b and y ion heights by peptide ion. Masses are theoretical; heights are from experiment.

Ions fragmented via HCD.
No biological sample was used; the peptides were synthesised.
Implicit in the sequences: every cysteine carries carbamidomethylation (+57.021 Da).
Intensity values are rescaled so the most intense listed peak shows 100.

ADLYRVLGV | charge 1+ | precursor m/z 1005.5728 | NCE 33
300.155=16 "b3" / 463.219=9 "b4" / 619.320=18 "b5" / 706.425=4 "y6" / 718.388=3 "b6" /
819.509=100 "y7" / 831.472=4 "b7" / 888.494=4 "b8"

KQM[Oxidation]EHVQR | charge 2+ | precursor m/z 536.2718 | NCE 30
175.119=100 "y1" / 257.161=13 "b2" / 303.178=21 "y2" / 402.246=15 "y3" / 408.195=15 "y6(2+)" /
472.224=50 "y7(2+)" / 539.305=64 "y4" / 668.347=46 "y5" / 769.366=14 "b6" / 815.383=88 "y6" /
897.425=16 "b7" / 943.441=57 "y7"

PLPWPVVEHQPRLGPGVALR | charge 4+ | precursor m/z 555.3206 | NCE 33
175.119=7 "y1" / 211.144=19 "b2" / 288.203=1 "y2" / 306.695=1 "y6(2+)" / 308.197=1 "b3" /
359.240=1 "y3" / 434.258=3 "y12(3+)" / 477.272=1 "y13(3+)" / 494.276=2 "b4" / 510.295=5 "y14(3+)" /
518.325=15 "y10(2+)" / 543.318=3 "y15(3+)" / 575.669=58 "y16(3+)" / 582.354=8 "y11(2+)" / 637.695=8 "y17(3+)" /
650.883=13 "y12(2+)" / 670.046=5 "y18(3+)" / 715.405=11 "y13(2+)" / 764.939=22 "y14(2+)" / 814.473=9 "y15(2+)" /
863.000=100 "y16(2+)" / 956.039=3 "y17(2+)"

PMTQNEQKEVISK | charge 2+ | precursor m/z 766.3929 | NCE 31
147.113=12 "y1" / 229.101=14 "b2" / 234.145=100 "y2" / 347.229=24 "y3" / 446.297=12 "y4" /
458.207=15 "b4" / 593.282=23 "b10(2+)" / 652.346=63 "y11(2+)" / 717.867=38 "y12(2+)" / 1074.579=23 "y9" /
1298.641=23 "b11" / 1303.685=15 "y11"

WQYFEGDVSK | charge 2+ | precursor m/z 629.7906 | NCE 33
147.113=12 "y1" / 234.145=34 "y2" / 315.145=56 "b2" / 333.213=33 "y3" / 391.190=2 "y7(2+)" /
448.240=8 "y4" / 478.208=7 "b3" / 505.262=42 "y5" / 625.277=1 "b4" / 634.304=31 "y6" /
781.373=47 "y7" / 811.341=1 "b6" / 944.436=100 "y8" / 1072.495=11 "y9" / 1112.468=1 "b9"

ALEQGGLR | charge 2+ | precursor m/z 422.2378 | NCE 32
175.119=40 "y1" / 185.128=33 "b2" / 402.246=47 "y4" / 530.305=54 "y5" / 659.347=100 "y6"

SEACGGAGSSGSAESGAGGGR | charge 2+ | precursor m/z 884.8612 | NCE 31
217.082=26 "b2" / 288.119=21 "b3" / 346.183=25 "y4" / 474.242=20 "y6" / 561.274=31 "y7" /
633.230=17 "b7" / 690.317=16 "y8" / 761.354=29 "y9" / 776.824=30 "y19(2+)" / 905.407=42 "y11" /
992.439=49 "y12" / 1079.471=39 "y13" / 1136.493=100 "y14" / 1207.530=19 "y15" / 1264.551=26 "y16" /
1321.573=57 "y17"